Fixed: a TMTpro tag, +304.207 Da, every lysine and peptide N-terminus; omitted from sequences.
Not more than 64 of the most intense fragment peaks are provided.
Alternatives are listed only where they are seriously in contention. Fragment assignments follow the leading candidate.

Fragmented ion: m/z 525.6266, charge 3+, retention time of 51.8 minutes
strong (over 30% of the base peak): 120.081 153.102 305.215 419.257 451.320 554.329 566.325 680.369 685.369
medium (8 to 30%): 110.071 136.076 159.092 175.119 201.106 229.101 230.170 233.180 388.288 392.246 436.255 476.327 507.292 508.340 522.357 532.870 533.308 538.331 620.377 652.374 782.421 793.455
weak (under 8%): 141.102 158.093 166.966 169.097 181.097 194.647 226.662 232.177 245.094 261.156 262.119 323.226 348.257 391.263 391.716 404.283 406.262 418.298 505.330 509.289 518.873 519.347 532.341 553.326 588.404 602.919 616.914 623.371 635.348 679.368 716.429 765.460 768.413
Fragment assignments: 451.320 is y(1), 554.329 is y(2), 685.369 is y(3), 782.421 is y(4), 391.716 is y(4)++, 419.257 is b(1), 566.325 is b(2), 680.369 is b(3), 793.455 is b(4), 391.263 is a(1), 538.331 is a(2), 652.374 is a(3), 765.460 is a(4), 201.106 is internal-PM-CO, 229.101 is internal-PM, 262.119 is internal-FN, 120.081 is Imm-F, 305.215 is whole tag
Best match: NFNLPMCK 99%
Mass error: -1.7 ppm
Explained intensity: 62%
Protein: Succinyl-CoA:3-ketoacid coenzyme A transferase 1, mitochondrial (OXCT1, P55809)
Residues: 229-236
Observed mass: 1573.858 Da
Order not fixed by the main ion series: none

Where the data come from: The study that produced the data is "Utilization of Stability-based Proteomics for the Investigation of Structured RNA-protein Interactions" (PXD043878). Organism(s): Homo sapiens. Sample details: strain: LNCaP; material: nuclear lysate. The peptides come from proteins digested with trypsin. Peptides were fragmented with HCD and the spectra were recorded on Orbitrap Exploris 480.